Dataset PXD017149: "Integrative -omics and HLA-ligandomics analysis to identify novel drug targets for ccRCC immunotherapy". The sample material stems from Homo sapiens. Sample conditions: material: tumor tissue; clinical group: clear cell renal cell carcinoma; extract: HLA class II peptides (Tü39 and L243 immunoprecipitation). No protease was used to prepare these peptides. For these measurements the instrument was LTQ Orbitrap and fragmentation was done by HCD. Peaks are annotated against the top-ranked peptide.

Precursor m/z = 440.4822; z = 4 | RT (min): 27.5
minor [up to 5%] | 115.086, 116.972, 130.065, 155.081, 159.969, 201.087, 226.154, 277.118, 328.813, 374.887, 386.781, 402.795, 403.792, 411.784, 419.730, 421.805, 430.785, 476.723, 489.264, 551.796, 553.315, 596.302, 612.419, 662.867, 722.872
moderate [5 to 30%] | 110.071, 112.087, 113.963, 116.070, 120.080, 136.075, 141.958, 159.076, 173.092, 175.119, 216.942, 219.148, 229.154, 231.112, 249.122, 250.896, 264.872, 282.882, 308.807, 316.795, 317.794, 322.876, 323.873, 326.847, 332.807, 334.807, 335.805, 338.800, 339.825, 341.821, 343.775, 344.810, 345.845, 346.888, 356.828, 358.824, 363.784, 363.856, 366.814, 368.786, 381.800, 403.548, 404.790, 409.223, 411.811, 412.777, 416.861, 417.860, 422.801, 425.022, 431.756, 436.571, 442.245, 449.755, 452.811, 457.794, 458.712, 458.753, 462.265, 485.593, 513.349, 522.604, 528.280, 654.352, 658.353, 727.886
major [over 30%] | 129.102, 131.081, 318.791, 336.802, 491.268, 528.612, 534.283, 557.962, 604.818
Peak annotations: 175.12 (y1 +R); 462.27 (y4 +LSS); 419.73 (y7²⁺ +GYR); 374.89 (y9³⁺ +KR); 409.22 (y10³⁺ +C); 662.87 (y11²⁺ +V); 442.25 (y11³⁺); 491.27 (y12³⁺ +F); 534.28 (y13³⁺ +E); 557.96 (y14³⁺ +A); 159.08 (b2 +SA); 489.26 (y8-NH3²⁺); 553.32 (y9-NH3²⁺); 604.82 (y10-NH3²⁺); 654.35 (y11-NH3²⁺); 727.89 (y12-NH3²⁺); 131.08 (a2); 112.09 (R-NH3 immonium); 120.08 (F immonium); 136.08 (Y immonium)
Plausible peptides:
- SAEFVCKRGYRLSSR 0.99
Modifications: none
Mass error: +0.1 ppm
Explained intensity: 37%
Bonds covered: 9 of 14
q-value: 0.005
Source protein: Complement factor H-related protein 1 (CFHR1, Q03591)
Residues: 295-309
Residues the ladder does not order: K7-R8, G9-R11, L12-S14